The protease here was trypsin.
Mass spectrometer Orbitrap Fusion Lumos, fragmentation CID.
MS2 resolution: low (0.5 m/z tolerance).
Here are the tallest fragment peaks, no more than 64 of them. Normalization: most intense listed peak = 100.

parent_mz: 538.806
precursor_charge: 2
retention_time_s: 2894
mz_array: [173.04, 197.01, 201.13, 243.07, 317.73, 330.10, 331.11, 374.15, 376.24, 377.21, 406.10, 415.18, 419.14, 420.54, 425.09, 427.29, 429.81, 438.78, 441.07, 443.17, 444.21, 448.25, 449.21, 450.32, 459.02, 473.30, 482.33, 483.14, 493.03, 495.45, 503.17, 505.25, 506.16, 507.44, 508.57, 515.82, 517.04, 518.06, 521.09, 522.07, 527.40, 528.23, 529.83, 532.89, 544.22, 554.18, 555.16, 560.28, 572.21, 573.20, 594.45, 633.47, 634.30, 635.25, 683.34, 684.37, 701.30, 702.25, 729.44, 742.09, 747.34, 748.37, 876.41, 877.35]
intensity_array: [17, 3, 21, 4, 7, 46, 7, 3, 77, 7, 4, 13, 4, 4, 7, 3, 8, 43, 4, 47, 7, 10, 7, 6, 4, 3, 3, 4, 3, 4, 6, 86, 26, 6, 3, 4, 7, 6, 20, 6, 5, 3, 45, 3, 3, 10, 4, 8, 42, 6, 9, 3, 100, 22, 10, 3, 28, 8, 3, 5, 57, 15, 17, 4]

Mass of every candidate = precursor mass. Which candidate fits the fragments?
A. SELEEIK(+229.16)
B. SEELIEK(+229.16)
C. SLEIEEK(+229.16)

Choice C (SLEIEEK(+229.16)).

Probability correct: 99%
Annotated peaks: {"173.04": "a2", "201.13": "b2", "330.10": "b3", "374.15": "y4(2+)", "376.24": "y1", "377.21": "y1 isotope", "415.18": "a4", "425.09": "b4-18", "438.78": "y5(2+)", "443.17": "b4", "444.21": "b4 isotope", "505.25": "y2", "506.16": "y2 isotope", "529.83": "precursor-18(2+)", "544.22": "a5", "554.18": "b5-18", "555.16": "b5-18 isotope", "572.21": "b5", "573.20": "b5 isotope", "634.30": "y3", "635.25": "y3 isotope", "683.34": "b6-18", "684.37": "b6-18 isotope", "701.30": "b6", "702.25": "b6 isotope", "729.44": "y4-18", "747.34": "y4", "748.37": "y4 isotope", "876.41": "y5", "877.35": "y5 isotope"}